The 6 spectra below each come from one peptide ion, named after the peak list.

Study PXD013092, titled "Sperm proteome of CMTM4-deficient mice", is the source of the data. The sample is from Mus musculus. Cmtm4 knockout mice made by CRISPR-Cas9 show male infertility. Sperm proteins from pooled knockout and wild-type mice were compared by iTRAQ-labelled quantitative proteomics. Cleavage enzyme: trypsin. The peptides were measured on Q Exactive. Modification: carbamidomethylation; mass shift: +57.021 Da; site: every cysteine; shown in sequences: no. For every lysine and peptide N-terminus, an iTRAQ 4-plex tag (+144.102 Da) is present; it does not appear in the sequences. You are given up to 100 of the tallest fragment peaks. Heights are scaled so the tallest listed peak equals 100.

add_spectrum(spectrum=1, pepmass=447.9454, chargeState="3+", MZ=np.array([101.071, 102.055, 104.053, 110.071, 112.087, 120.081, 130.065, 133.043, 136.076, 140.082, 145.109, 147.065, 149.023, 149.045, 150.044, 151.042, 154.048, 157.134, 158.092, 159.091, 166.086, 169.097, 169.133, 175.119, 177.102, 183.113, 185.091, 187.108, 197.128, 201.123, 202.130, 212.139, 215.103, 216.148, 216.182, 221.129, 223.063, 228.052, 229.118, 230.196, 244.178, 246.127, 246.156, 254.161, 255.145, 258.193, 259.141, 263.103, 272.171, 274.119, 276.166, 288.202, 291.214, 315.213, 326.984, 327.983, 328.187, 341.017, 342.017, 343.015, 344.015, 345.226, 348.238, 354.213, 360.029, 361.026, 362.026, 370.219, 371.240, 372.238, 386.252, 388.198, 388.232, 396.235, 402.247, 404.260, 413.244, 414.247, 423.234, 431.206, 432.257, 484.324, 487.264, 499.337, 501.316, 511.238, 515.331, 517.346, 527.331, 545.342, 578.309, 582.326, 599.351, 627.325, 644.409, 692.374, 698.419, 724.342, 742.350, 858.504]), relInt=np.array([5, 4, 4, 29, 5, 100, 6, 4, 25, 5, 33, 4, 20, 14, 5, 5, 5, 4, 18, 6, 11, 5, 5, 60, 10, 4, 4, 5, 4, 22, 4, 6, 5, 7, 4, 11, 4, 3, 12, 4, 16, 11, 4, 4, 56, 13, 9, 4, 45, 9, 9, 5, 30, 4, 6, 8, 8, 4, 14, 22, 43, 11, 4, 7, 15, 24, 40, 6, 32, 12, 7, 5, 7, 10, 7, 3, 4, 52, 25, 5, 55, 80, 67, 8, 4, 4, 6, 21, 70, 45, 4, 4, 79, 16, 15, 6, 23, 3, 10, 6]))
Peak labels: 112.09 is imm. R-17, 145.11 is intact tag, 158.09 is y1-17, 169.13 is internal VP-28, 175.12 is y1, 183.11 is internal SL-18, 187.11 is internal VD-28, 197.13 is internal VP, 201.12 is internal SL, 215.10 is internal VD, 216.18 is a1, 229.12 is internal DI, 244.18 is b1, 254.16 is y2-18, 255.15 is y2-17, 272.17 is y2, 328.19 is internal VDI, 345.23 is b2, 354.21 is y3-17, 371.24 is y3, 404.26 is a3, 414.25 is b3-18, 432.26 is b3, 484.32 is y4, 517.35 is a4, 527.33 is b4-18, 545.34 is b4, 582.33 is y5-17, 599.35 is y5, 644.41 is b5, 698.42 is y6, 858.50 is b7
First choice: VTSLVVDIVPR, very high
PTMs: only the fixed ones; Molecular formula: C58[13C]3H108N15[15N]O17; Error: -0.4 ppm; Share of listed intensity explained: 50%; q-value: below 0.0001; Species: Mus musculus

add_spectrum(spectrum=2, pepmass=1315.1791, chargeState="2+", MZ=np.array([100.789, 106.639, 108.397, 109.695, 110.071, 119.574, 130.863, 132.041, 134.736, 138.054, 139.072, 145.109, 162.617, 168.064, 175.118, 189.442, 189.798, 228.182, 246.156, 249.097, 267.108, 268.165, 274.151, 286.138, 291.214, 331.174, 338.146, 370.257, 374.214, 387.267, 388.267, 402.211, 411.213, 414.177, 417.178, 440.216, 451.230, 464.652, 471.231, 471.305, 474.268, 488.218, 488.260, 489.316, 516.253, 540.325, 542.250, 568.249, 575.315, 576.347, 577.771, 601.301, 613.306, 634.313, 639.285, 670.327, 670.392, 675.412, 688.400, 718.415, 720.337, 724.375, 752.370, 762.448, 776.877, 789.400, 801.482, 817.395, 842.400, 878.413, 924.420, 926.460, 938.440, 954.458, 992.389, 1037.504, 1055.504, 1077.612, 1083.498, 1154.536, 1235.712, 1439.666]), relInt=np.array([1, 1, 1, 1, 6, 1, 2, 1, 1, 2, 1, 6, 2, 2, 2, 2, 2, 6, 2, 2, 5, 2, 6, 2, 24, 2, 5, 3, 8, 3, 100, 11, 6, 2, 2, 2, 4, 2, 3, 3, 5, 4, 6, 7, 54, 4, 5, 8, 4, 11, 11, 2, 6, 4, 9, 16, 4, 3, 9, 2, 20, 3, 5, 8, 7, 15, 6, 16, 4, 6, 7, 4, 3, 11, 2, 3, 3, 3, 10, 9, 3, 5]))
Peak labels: 110.07 is imm. H, 145.11 is intact tag, 246.16 is a1, 249.10 is internal HE-18, 267.11 is internal HE, 274.15 is b1, 286.14 is internal IGD, 291.21 is y1, 331.17 is b2, 338.15 is internal HEA, 370.26 is y2-18, 374.21 is a3, 388.27 is y2, 402.21 is b3, 414.18 is internal FHE, 417.18 is internal GDIM, 451.23 is internal HEAI, 471.31 is y3-18, 488.26 is a4, 489.32 is y3, 516.25 is b4, 568.25 is internal PGFHE, 576.35 is y4, 613.31 is b5, 634.31 is b11^2+, 639.29 is internal PGFHEA, 670.33 is b6, 675.41 is y5, 720.34 is b13^2+, 762.45 is y6, 776.88 is b14^2+, 789.40 is a7, 817.40 is b7, 842.40 is b15^2+, 926.46 is a8, 954.46 is b8, 1055.50 is a9, 1077.61 is y9, 1083.50 is b9, 1154.54 is b10, 1439.67 is b13
First choice: EGANPGFHEAIGDIMALSVSTPK, very high
PTMs: only the fixed ones; Molecular formula: C110[13C]6H185N29[15N]2O36S; Error: -0.9 ppm; Share of listed intensity explained: 76%; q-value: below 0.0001; Species: Mus musculus

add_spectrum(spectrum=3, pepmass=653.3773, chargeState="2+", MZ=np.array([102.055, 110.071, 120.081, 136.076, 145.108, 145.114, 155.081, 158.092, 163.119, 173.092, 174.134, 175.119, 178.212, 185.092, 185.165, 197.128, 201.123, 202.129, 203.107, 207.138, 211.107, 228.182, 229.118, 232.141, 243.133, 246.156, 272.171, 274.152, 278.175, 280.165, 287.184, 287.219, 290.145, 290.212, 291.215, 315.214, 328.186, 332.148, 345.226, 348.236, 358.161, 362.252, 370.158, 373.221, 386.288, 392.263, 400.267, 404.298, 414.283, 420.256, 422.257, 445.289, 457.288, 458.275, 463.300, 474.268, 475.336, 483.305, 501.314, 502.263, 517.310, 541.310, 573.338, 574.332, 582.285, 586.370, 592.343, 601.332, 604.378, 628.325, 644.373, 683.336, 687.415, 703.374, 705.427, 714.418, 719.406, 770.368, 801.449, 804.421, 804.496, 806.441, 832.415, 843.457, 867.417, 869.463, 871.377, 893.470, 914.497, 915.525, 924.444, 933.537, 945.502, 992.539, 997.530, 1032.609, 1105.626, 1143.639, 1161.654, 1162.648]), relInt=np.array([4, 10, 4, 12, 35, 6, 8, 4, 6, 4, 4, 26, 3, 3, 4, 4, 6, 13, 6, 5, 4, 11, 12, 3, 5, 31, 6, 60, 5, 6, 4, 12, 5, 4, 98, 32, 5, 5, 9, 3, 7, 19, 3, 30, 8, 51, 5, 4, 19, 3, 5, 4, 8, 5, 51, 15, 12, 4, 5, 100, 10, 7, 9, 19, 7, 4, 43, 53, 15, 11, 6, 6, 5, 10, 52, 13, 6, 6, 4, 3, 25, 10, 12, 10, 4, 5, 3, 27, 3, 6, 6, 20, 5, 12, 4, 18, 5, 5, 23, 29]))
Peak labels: 102.06 is imm. E, 145.11 is intact tag, 155.08 is internal AT-18, 173.09 is internal AT, 201.12 is internal VE-28, 211.11 is internal VE-18, 229.12 is internal VE, 243.13 is internal IE, 246.16 is a1, 274.15 is b1, 291.22 is y1, 328.19 is internal VEV, 345.23 is a2, 373.22 is b2, 392.26 is y2, 445.29 is y3-18, 463.30 is y3, 474.27 is a3, 502.26 is b3, 573.34 is a4, 574.33 is y4-18, 592.34 is y4, 601.33 is b4, 644.37 is p-18^2+, 687.42 is y5-18, 705.43 is y5, 714.42 is b5, 804.50 is y6, 843.46 is b6, 914.50 is b7, 915.53 is y7-18, 933.54 is y7, 997.53 is b8-18, 1032.61 is y8
First choice: EVEVIEATK, very high
PTMs: only the fixed ones; Molecular formula: C52[13C]6H100N12[15N]2O19; Error: -2.3 ppm; Share of listed intensity explained: 60%; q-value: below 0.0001; Species: Mus musculus

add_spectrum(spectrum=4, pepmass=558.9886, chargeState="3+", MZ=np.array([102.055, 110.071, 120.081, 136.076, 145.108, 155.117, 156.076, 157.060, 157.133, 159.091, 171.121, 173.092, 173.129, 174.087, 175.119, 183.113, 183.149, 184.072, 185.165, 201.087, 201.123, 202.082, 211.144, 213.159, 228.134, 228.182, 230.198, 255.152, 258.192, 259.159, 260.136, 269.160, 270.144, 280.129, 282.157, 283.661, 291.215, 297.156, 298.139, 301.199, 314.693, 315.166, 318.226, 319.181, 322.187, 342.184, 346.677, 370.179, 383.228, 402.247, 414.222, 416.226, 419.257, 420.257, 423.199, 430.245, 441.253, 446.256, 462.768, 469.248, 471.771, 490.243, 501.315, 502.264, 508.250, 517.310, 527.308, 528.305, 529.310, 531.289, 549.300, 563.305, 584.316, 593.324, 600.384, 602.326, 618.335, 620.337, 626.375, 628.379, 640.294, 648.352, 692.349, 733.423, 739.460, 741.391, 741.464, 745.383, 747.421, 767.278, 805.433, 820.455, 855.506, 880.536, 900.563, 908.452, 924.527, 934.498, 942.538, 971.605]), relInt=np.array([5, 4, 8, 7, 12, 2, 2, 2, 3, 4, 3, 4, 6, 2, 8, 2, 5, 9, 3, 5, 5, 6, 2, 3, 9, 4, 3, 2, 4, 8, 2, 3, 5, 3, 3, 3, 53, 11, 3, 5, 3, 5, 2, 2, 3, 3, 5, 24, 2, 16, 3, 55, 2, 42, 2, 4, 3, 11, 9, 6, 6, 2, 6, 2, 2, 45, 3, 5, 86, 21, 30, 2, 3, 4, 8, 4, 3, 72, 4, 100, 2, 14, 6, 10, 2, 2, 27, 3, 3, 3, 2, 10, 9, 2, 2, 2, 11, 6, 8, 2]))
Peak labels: 102.06 is imm. E, 145.11 is intact tag, 173.09 is internal AE-28, 173.13 is internal SL-28, 174.09 is internal NS-28, 183.11 is internal SL-18, 184.07 is internal NS-18, 185.17 is internal LV-28, 201.09 is internal AE, 201.12 is internal SL, 202.08 is internal NS, 213.16 is internal LV, 228.13 is internal LN, 291.22 is y1, 297.16 is internal LNS-18, 301.20 is b2, 315.17 is internal LNS, 402.25 is y2-18, 416.23 is b3, 420.26 is y2, 501.32 is a4, 529.31 is b4, 531.29 is y3-18, 549.30 is y3, 600.38 is a5, 602.33 is y4-18, 620.34 is y4, 628.38 is b5, 733.42 is y5, 741.46 is b6, 820.46 is y6, 855.51 is b7, 924.53 is b8-18, 934.50 is y7, 942.54 is b8
First choice: GVDLVLNSLAEEK, very high
PTMs: only the fixed ones; Molecular formula: C68[13C]6H127N17[15N]2O24; Error: -0.2 ppm; Share of listed intensity explained: 69%; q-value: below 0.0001; Species: Mus musculus

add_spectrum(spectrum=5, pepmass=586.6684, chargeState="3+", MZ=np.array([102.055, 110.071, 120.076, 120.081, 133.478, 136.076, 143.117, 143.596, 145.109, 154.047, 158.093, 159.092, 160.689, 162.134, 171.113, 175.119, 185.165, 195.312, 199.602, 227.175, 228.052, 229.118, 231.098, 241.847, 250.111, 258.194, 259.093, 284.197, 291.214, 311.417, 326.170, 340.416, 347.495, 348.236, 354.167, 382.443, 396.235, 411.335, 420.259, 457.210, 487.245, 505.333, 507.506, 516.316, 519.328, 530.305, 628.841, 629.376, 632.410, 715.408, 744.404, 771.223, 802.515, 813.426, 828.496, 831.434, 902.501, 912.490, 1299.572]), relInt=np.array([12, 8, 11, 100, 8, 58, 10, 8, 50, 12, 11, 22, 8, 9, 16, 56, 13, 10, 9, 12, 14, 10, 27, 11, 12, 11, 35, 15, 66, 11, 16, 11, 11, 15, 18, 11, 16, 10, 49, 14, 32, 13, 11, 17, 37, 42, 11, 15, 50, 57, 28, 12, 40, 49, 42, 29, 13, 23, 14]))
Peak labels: 102.06 is imm. E, 145.11 is intact tag, 158.09 is y1-17, 175.12 is y1, 258.19 is b1, 284.20 is internal AVI, 516.32 is y4, 530.31 is b4, 629.38 is b5, 715.41 is y6, 744.40 is b6, 813.43 is b7-18, 828.50 is y7, 831.43 is b7, 912.49 is b8-18
First choice: LGTNVDSVLQAVIER, very high
PTMs: only the fixed ones; Molecular formula: C73[13C]3H132N21[15N]O25; Error: +1.6 ppm; Share of listed intensity explained: 34%; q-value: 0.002; Species: Mus musculus

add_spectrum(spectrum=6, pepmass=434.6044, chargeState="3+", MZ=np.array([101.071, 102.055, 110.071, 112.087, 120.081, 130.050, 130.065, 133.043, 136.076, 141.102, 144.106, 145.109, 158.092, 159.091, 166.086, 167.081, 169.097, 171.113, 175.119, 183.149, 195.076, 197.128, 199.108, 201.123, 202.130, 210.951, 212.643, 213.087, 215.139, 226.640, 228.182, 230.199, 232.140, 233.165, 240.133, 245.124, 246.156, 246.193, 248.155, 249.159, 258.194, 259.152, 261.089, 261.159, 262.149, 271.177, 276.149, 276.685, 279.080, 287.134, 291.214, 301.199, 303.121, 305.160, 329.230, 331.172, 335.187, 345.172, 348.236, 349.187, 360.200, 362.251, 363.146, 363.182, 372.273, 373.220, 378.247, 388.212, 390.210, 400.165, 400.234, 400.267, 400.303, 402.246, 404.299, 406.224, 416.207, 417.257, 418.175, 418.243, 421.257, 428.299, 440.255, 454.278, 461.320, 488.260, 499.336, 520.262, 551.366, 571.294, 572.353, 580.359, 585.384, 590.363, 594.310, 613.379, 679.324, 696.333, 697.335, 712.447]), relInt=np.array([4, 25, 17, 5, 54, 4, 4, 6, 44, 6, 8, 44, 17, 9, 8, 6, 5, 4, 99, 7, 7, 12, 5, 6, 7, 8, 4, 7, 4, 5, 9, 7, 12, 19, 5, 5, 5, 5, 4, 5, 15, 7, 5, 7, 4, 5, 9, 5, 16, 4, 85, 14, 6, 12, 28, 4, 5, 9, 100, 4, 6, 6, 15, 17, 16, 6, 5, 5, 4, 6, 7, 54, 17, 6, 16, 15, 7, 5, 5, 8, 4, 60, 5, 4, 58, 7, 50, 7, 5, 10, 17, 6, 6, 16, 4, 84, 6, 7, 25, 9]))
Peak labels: 102.06 is imm. E, 145.11 is intact tag, 230.20 is a1, 258.19 is b1, 291.21 is y1, 329.23 is b2, 348.24 is y2, 400.30 is a3, 428.30 is b3, 461.32 is y3, 499.34 is b4, 572.35 is y4-18, 585.38 is a5, 590.36 is y4, 613.38 is b5, 712.45 is b6
First choice: LAVANVELGK, very high
PTMs: only the fixed ones; Molecular formula: C53[13C]6H104N14[15N]2O16; Error: -3.4 ppm; Share of listed intensity explained: 42%; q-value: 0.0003; Species: Mus musculus